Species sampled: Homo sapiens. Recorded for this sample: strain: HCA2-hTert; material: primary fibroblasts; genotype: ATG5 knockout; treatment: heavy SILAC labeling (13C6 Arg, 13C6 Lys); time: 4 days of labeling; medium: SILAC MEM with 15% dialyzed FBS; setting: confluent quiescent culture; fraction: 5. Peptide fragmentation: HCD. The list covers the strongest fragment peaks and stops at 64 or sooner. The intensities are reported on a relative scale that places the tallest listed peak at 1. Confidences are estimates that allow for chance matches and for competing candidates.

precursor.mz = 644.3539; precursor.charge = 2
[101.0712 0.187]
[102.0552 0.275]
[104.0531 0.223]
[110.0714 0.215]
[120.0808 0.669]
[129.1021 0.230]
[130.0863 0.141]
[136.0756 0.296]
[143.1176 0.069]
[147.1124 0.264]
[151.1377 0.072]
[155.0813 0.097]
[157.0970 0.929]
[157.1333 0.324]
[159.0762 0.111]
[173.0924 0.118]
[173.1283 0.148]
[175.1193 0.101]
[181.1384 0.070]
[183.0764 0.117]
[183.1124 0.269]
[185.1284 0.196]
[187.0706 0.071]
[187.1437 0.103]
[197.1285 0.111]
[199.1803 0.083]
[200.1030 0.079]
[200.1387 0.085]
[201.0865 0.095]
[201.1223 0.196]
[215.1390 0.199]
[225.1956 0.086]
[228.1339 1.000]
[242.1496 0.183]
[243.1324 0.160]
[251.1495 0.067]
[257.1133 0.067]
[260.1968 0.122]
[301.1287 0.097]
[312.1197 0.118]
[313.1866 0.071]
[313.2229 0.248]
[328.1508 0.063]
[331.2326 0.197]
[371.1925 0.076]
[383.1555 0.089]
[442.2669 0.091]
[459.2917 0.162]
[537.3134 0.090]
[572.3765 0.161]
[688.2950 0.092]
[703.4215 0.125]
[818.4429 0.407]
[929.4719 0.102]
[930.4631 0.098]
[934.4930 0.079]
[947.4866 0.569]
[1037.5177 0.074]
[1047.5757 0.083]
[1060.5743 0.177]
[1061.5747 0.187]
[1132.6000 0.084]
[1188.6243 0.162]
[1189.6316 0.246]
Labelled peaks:
| m/z | ion |
|---|---|
| 147.1124 | y1 |
| 260.1968 | y2 |
| 331.2326 | y3 |
| 459.2917 | y4 |
| 572.3765 | y5 |
| 703.4215 | y6 |
| 818.4429 | y7 |
| 947.4866 | y8 |
| 1060.5743 | y9 |
| 1188.6243 | y11 |
| 157.0970 | b2 |
| 228.1339 | b3 |
| 130.0863 | y1-NH3 |
| 313.2229 | y3-H2O |
| 442.2669 | y4-NH3 |
| 929.4719 | y8-H2O |
| 930.4631 | y8-NH3 |
| 129.1021 | a2 |
| 200.1387 | a3 |
| 157.1333 | internal AL-CO |
| 185.1284 | internal AL |
| 200.1030 | internal QA |
| 215.1390 | internal LE-CO |
| 242.1496 | internal LQ |
| 243.1324 | internal LE |
| 313.1866 | internal LQA |
| 371.1925 | internal GALE |
| 101.0712 | imm(Q) |
| 102.0552 | imm(E) |
| 104.0531 | imm(M) |
| 1061.5747 | y9 M+1 |
Likeliest peptide: VGALEDMLQALK
Probability correct: 99%
Chemical formula: C56H98N14O18S | Calculated mass: 1286.6904 Da | Protein match: Vesicle transport protein USE1 (USE1, Q9NZ43) | Residues: 36-47 | Species: Homo sapiens